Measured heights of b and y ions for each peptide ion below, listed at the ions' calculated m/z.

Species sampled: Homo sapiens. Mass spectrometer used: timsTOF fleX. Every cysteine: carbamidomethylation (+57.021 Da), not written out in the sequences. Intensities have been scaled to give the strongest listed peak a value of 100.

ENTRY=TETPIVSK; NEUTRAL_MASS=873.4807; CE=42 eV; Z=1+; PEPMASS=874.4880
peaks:
- 332.145|11% = b3
- 333.213|62% = y3
- 542.282|9% = b5
- 543.350|67% = y5
- 641.350|100% = b6
- 644.398|66% = y6
//

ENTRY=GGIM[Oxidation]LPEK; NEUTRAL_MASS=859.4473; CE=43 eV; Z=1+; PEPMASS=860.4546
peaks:
- 373.208|97% = y3
- 375.170|70% = b4
- 486.292|57% = y4
- 488.254|100% = b5
- 585.307|61% = b6
- 633.328|99% = y5
- 714.349|96% = b7
- 803.433|84% = y7
//

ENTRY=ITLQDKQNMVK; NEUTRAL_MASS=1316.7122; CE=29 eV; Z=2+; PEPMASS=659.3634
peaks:
- 699.404|23% = b6
- 747.418|100% = y6
- 862.445|36% = y7
- 990.504|42% = y8
- 1171.614|22% = b10
//

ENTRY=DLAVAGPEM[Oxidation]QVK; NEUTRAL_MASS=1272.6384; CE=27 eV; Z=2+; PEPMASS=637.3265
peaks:
- 300.155|57% = b3
- 399.224|64% = b4
- 470.261|44% = b5
- 521.275|63% = y4
- 747.371|100% = y6
- 804.392|41% = y7
- 875.429|86% = y8
- 974.498|38% = y9
//

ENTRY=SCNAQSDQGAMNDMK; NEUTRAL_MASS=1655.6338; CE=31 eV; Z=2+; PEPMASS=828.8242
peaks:
- 393.180|54% = y3
- 561.209|58% = b5
- 638.264|26% = y5
- 766.322|27% = y7
- 894.381|52% = y8
- 1009.408|100% = y9
- 1096.440|40% = y10
//

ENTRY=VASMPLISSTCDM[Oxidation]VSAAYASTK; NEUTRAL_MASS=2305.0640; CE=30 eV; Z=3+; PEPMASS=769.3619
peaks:
- 258.145|38% = b3
- 335.193|45% = y3
- 389.185|55% = b4
- 406.230|100% = y4
- 599.322|62% = b6
- 640.330|54% = y6
- 660.284|61% = y12^2+
- 710.808|50% = y13^2+
- 711.367|43% = y7
- 712.406|53% = b7
- 754.324|78% = y14^2+
- 797.840|44% = y15^2+
- 798.399|56% = y8
- 799.438|27% = b8
- 854.382|44% = y16^2+
- 897.468|24% = y9
- 959.450|31% = y18^2+
- 987.518|41% = b10
- 1024.970|50% = y19^2+
//

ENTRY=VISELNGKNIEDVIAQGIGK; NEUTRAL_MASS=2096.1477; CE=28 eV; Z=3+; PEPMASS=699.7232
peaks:
- 374.240|42% = y4
- 429.234|98% = b4
- 502.298|35% = y5
- 573.336|64% = y6
- 656.841|39% = b12^2+
- 686.420|28% = y7
- 721.404|100% = y14^2+
- 778.426|66% = y15^2+
- 834.968|36% = y16^2+
- 841.478|58% = b8
- 900.515|48% = y9
- 943.005|54% = y18^2+
- 955.521|45% = b9
- 1029.557|29% = y10
//

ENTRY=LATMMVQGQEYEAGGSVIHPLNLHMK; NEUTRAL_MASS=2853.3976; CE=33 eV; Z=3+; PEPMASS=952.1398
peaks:
- 548.257|66% = b5
- 644.863|72% = y11^2+
- 647.326|56% = b6
- 775.384|77% = b7
- 832.406|28% = b8
- 883.456|49% = y16^2+
- 1040.518|53% = y19^2+
- 1104.547|100% = y20^2+
- 1154.081|58% = y21^2+
- 1219.601|8% = y22^2+
- 1220.604|56% = b23^2+
//

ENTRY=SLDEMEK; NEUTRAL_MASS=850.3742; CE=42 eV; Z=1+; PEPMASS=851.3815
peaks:
- 276.155|40% = y2
- 316.150|27% = b3
- 407.196|100% = y3
- 445.193|62% = b4
- 536.238|6% = y4
- 576.233|42% = b5
- 651.265|35% = y5
- 705.276|36% = b6
- 764.349|30% = y6
//

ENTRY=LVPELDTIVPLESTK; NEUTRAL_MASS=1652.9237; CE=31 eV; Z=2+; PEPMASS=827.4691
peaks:
- 439.255|67% = b4
- 464.235|62% = y4
- 552.339|77% = b5
- 667.366|94% = b6
- 674.372|100% = y6
- 768.414|90% = b7
- 773.440|49% = y7
- 881.498|79% = b8
- 886.524|27% = y8
- 980.566|88% = b9
- 987.572|33% = y9
- 1215.683|59% = y11
- 1344.726|44% = y12
- 1441.778|51% = y13
//

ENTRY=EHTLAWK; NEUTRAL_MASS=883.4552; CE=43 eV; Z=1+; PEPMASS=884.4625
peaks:
- 368.156|66% = b3
- 481.241|99% = b4
- 517.313|72% = y4
- 552.278|100% = b5
- 618.361|32% = y5
- 738.357|87% = b6
- 755.420|13% = y6
//